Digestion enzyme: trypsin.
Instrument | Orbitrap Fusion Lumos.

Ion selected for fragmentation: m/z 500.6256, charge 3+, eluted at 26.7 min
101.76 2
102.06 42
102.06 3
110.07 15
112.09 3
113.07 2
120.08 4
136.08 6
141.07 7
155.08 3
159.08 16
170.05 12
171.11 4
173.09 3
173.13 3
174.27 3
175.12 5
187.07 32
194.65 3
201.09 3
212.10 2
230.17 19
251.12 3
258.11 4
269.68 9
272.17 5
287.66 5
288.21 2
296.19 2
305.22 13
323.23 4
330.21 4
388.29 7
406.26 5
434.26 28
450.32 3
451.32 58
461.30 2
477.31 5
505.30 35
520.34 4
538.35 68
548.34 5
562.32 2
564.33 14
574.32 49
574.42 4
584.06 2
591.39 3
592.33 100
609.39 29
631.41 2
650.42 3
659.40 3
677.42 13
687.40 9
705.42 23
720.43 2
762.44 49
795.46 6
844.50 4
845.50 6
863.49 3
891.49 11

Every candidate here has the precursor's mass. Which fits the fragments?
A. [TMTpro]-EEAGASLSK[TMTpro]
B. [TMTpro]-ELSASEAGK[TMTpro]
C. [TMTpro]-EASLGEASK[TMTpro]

Best fit: C
Ion matches (b and y): 4 for A, 4 for B and 11 for C.

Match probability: 99%
Peak assignments:
mz,ion
592.33,b3
538.35,y2
451.32,y1
574.32,b3-H2O
762.44,b5
102.06,E immonium
505.30,b2
187.07,int GE
609.39,y3
434.26,b1
705.42,b4
159.08,int AS
564.33,a3
677.42,a4
305.22,intact tag
891.49,b6
687.40,b4-H2O
269.68,y2^2
141.07,int AS-H2O
795.46,y5
406.26,a1
477.31,a2
171.11,int LG
258.11,int GEA
520.34,y2-H2O
173.09,int EA-CO
201.09,int EA
591.39,y3-H2O
720.43,y4-H2O
296.19,y3-H2O^2